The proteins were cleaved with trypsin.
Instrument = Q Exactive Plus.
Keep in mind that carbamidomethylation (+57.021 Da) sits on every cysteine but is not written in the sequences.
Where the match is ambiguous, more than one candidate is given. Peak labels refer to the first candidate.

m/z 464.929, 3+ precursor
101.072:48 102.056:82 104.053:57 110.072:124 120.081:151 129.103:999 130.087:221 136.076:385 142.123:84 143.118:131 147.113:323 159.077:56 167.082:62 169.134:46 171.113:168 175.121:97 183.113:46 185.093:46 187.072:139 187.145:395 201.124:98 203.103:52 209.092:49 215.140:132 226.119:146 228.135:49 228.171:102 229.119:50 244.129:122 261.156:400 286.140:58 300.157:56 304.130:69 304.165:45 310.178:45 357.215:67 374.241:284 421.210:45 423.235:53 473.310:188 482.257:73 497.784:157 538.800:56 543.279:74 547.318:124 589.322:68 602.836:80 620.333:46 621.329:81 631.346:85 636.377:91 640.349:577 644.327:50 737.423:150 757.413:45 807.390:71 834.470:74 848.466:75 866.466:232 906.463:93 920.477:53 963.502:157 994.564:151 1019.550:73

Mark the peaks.
147.113 (y1 +K); 261.156 (y2 +N); 374.241 (y3 +L); 473.310 (y4 +V); 636.377 (y5 +Y); 737.423 (y6 +T); 866.466 (y7 +E); 994.564 (y8 +K); 497.784 (y8++); 547.318 (y9++ +V); 640.349 (y11++ +GE); 171.113 (b2 +LG); 300.157 (b3 +E); 757.413 (b7); 920.477 (b8 +Y); 1019.550 (b9 +V); 129.103 (y1-H2O); 130.087 (y1-NH3); 244.129 (y2-NH3); 357.215 (y3-NH3); 310.178 (y5-NH3++); 538.800 (y9-NH3++); 602.836 (y10-H2O++); 631.346 (y11-H2O++); 143.118 (a2); 159.077 (int(GE-CO)); 187.072 (int(GE)); 201.124 (int(EV-CO)); 228.135 (int(LN)); 228.171 (int(VK)); 229.119 (int(EV)); 286.140 (int(GEV)); 102.056 (Imm-E); 136.076 (Imm-Y)

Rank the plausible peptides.
LGEVKETYVLNK - confident

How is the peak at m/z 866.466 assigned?
m/z 866.466 = y7; the last 7 residues (ETYVLNK), charge 1+.